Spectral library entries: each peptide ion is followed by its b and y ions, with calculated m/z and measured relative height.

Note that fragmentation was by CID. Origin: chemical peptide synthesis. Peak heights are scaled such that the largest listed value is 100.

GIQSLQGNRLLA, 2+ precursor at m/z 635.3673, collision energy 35
m/z: 203.139 | intensity: 3 | assignment: y2;
m/z: 299.171 | intensity: 2 | assignment: b3;
m/z: 316.223 | intensity: 2 | assignment: y3;
m/z: 386.203 | intensity: 1 | assignment: b4;
m/z: 386.227 | intensity: 1 | assignment: y7²⁺;
m/z: 442.769 | intensity: 1 | assignment: y8²⁺;
m/z: 472.324 | intensity: 2 | assignment: y4;
m/z: 477.759 | intensity: 9 | assignment: b9²⁺;
m/z: 486.285 | intensity: 1 | assignment: y9²⁺;
m/z: 499.287 | intensity: 4 | assignment: b5;
m/z: 534.301 | intensity: 40 | assignment: b10²⁺;
m/z: 550.315 | intensity: 7 | assignment: y10²⁺;
m/z: 586.367 | intensity: 2 | assignment: y5;
m/z: 590.844 | intensity: 100 | assignment: b11²⁺;
m/z: 627.346 | intensity: 3 | assignment: b6;
m/z: 643.389 | intensity: 8 | assignment: y6;
m/z: 684.367 | intensity: 1 | assignment: b7;
m/z: 771.447 | intensity: 11 | assignment: y7;
m/z: 798.410 | intensity: 1 | assignment: b8;
m/z: 884.531 | intensity: 1 | assignment: y8;
m/z: 954.512 | intensity: 11 | assignment: b9;
m/z: 971.563 | intensity: 4 | assignment: y9;
m/z: 1067.596 | intensity: 19 | assignment: b10;
m/z: 1099.622 | intensity: 1 | assignment: y10;
m/z: 1180.680 | intensity: 1 | assignment: b11

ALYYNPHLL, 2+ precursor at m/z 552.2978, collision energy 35
m/z: 185.128 | intensity: 14 | assignment: b2;
m/z: 245.186 | intensity: 1 | assignment: y2;
m/z: 297.174 | intensity: 1 | assignment: y5²⁺;
m/z: 348.192 | intensity: 24 | assignment: b3;
m/z: 378.706 | intensity: 1 | assignment: y6²⁺;
m/z: 382.245 | intensity: 9 | assignment: y3;
m/z: 430.208 | intensity: 1 | assignment: b7²⁺;
m/z: 460.237 | intensity: 100 | assignment: y7²⁺;
m/z: 479.298 | intensity: 41 | assignment: y4;
m/z: 486.751 | intensity: 7 | assignment: b8²⁺;
m/z: 511.255 | intensity: 15 | assignment: b4;
m/z: 516.779 | intensity: 8 | assignment: y8²⁺;
m/z: 593.341 | intensity: 33 | assignment: y5;
m/z: 625.298 | intensity: 21 | assignment: b5;
m/z: 722.351 | intensity: 1 | assignment: b6;
m/z: 756.404 | intensity: 57 | assignment: y6;
m/z: 859.410 | intensity: 1 | assignment: b7;
m/z: 919.467 | intensity: 82 | assignment: y7;
m/z: 972.494 | intensity: 1 | assignment: b8;
m/z: 1032.551 | intensity: 1 | assignment: y8

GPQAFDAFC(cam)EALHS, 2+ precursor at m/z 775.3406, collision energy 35
m/z: 243.109 | intensity: 7 | assignment: y2;
m/z: 283.140 | intensity: 6 | assignment: b3;
m/z: 354.177 | intensity: 18 | assignment: b4;
m/z: 356.193 | intensity: 5 | assignment: y3;
m/z: 427.230 | intensity: 10 | assignment: y4;
m/z: 432.189 | intensity: 1 | assignment: y7²⁺;
m/z: 467.708 | intensity: 1 | assignment: y8²⁺;
m/z: 501.246 | intensity: 27 | assignment: b5;
m/z: 525.221 | intensity: 1 | assignment: y9²⁺;
m/z: 556.273 | intensity: 14 | assignment: y5;
m/z: 616.273 | intensity: 25 | assignment: b6;
m/z: 634.274 | intensity: 2 | assignment: y11²⁺;
m/z: 687.310 | intensity: 28 | assignment: b7;
m/z: 698.304 | intensity: 11 | assignment: y12²⁺;
m/z: 716.303 | intensity: 52 | assignment: y6;
m/z: 722.819 | intensity: 30 | assignment: b13²⁺;
m/z: 746.830 | intensity: 7 | assignment: y13²⁺;
m/z: 834.378 | intensity: 19 | assignment: b8;
m/z: 863.372 | intensity: 58 | assignment: y7;
m/z: 934.409 | intensity: 56 | assignment: y8;
m/z: 994.409 | intensity: 8 | assignment: b9;
m/z: 1049.436 | intensity: 100 | assignment: y9;
m/z: 1123.451 | intensity: 11 | assignment: b10;
m/z: 1194.488 | intensity: 7 | assignment: b11;
m/z: 1196.504 | intensity: 66 | assignment: y10;
m/z: 1267.541 | intensity: 42 | assignment: y11;
m/z: 1307.573 | intensity: 15 | assignment: b12;
m/z: 1395.600 | intensity: 5 | assignment: y12

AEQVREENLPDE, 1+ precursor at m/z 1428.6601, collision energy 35
m/z: 428.214 | intensity: 1 | assignment: b4;
m/z: 584.315 | intensity: 2 | assignment: b5;
m/z: 713.358 | intensity: 2 | assignment: b6;
m/z: 842.400 | intensity: 10 | assignment: b7;
m/z: 956.443 | intensity: 8 | assignment: b8;
m/z: 1001.453 | intensity: 1 | assignment: y8;
m/z: 1069.527 | intensity: 7 | assignment: b9;
m/z: 1100.522 | intensity: 2 | assignment: y9;
m/z: 1166.580 | intensity: 1 | assignment: b10;
m/z: 1228.580 | intensity: 8 | assignment: y10;
m/z: 1281.607 | intensity: 100 | assignment: b11;
m/z: 1357.623 | intensity: 1 | assignment: y11

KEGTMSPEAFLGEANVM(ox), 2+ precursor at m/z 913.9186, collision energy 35
m/z: 258.145 | intensity: 1 | assignment: b2;
m/z: 265.122 | intensity: 4 | assignment: y2;
m/z: 315.166 | intensity: 2 | assignment: b3;
m/z: 379.165 | intensity: 6 | assignment: y3;
m/z: 416.214 | intensity: 3 | assignment: b4;
m/z: 430.695 | intensity: 1 | assignment: b8²⁺;
m/z: 450.202 | intensity: 8 | assignment: y4;
m/z: 466.213 | intensity: 1 | assignment: b9²⁺;
m/z: 547.254 | intensity: 12 | assignment: b5;
m/z: 579.244 | intensity: 2 | assignment: y5;
m/z: 596.289 | intensity: 1 | assignment: b11²⁺;
m/z: 624.800 | intensity: 1 | assignment: b12²⁺;
m/z: 634.286 | intensity: 31 | assignment: b6;
m/z: 636.266 | intensity: 30 | assignment: y6;
m/z: 689.321 | intensity: 6 | assignment: b13²⁺;
m/z: 724.840 | intensity: 4 | assignment: b14²⁺;
m/z: 731.339 | intensity: 7 | assignment: b7;
m/z: 749.350 | intensity: 33 | assignment: y7;
m/z: 781.861 | intensity: 22 | assignment: b15²⁺;
m/z: 831.396 | intensity: 100 | assignment: b16²⁺;
m/z: 860.382 | intensity: 17 | assignment: b8;
m/z: 896.418 | intensity: 48 | assignment: y8;
m/z: 931.419 | intensity: 24 | assignment: b9;
m/z: 967.455 | intensity: 7 | assignment: y9;
m/z: 1078.487 | intensity: 43 | assignment: b10;
m/z: 1096.498 | intensity: 2 | assignment: y10;
m/z: 1191.571 | intensity: 56 | assignment: b11;
m/z: 1193.551 | intensity: 40 | assignment: y11;
m/z: 1248.593 | intensity: 9 | assignment: b12;
m/z: 1280.583 | intensity: 19 | assignment: y12;
m/z: 1377.635 | intensity: 24 | assignment: b13;
m/z: 1411.623 | intensity: 3 | assignment: y13;
m/z: 1448.673 | intensity: 19 | assignment: b14;
m/z: 1512.671 | intensity: 3 | assignment: y14;
m/z: 1562.716 | intensity: 11 | assignment: b15;
m/z: 1569.692 | intensity: 5 | assignment: y15;
m/z: 1661.784 | intensity: 6 | assignment: b16;
m/z: 1698.735 | intensity: 1 | assignment: y16

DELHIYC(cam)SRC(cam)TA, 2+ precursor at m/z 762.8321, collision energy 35
m/z: 245.077 | intensity: 1 | assignment: b2;
m/z: 351.133 | intensity: 1 | assignment: y3;
m/z: 358.161 | intensity: 1 | assignment: b3;
m/z: 377.652 | intensity: 1 | assignment: y6²⁺;
m/z: 386.187 | intensity: 1 | assignment: b6²⁺;
m/z: 459.184 | intensity: 1 | assignment: y7²⁺;
m/z: 495.220 | intensity: 34 | assignment: b4;
m/z: 507.234 | intensity: 4 | assignment: y4;
m/z: 509.719 | intensity: 1 | assignment: b8²⁺;
m/z: 515.726 | intensity: 1 | assignment: y8²⁺;
m/z: 584.255 | intensity: 29 | assignment: y9²⁺;
m/z: 587.769 | intensity: 5 | assignment: b9²⁺;
m/z: 594.266 | intensity: 10 | assignment: y5;
m/z: 608.304 | intensity: 29 | assignment: b5;
m/z: 640.797 | intensity: 18 | assignment: y10²⁺;
m/z: 667.784 | intensity: 9 | assignment: b10²⁺;
m/z: 705.319 | intensity: 16 | assignment: y11²⁺;
m/z: 718.308 | intensity: 11 | assignment: b11²⁺;
m/z: 754.297 | intensity: 12 | assignment: y6;
m/z: 771.367 | intensity: 8 | assignment: b6;
m/z: 917.360 | intensity: 100 | assignment: y7;
m/z: 931.398 | intensity: 5 | assignment: b7;
m/z: 1018.430 | intensity: 1 | assignment: b8;
m/z: 1030.444 | intensity: 52 | assignment: y8;
m/z: 1167.503 | intensity: 10 | assignment: y9;
m/z: 1174.531 | intensity: 3 | assignment: b9;
m/z: 1280.587 | intensity: 1 | assignment: y10;
m/z: 1334.562 | intensity: 1 | assignment: b10;
m/z: 1409.630 | intensity: 1 | assignment: y11;
m/z: 1435.609 | intensity: 1 | assignment: b11

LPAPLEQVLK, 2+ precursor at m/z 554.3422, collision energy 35
m/z: 211.144 | intensity: 14 | assignment: b2;
m/z: 260.197 | intensity: 2 | assignment: y2;
m/z: 282.181 | intensity: 17 | assignment: b3;
m/z: 359.265 | intensity: 1 | assignment: y3;
m/z: 365.229 | intensity: 1 | assignment: y6²⁺;
m/z: 379.234 | intensity: 1 | assignment: b4;
m/z: 413.755 | intensity: 33 | assignment: y7²⁺;
m/z: 449.274 | intensity: 30 | assignment: y8²⁺;
m/z: 487.324 | intensity: 4 | assignment: y4;
m/z: 492.318 | intensity: 1 | assignment: b5;
m/z: 497.800 | intensity: 98 | assignment: y9²⁺;
m/z: 616.366 | intensity: 5 | assignment: y5;
m/z: 621.361 | intensity: 2 | assignment: b6;
m/z: 729.451 | intensity: 7 | assignment: y6;
m/z: 749.419 | intensity: 2 | assignment: b7;
m/z: 826.503 | intensity: 100 | assignment: y7;
m/z: 848.488 | intensity: 7 | assignment: b8;
m/z: 897.540 | intensity: 43 | assignment: y8;
m/z: 961.572 | intensity: 8 | assignment: b9;
m/z: 994.593 | intensity: 7 | assignment: y9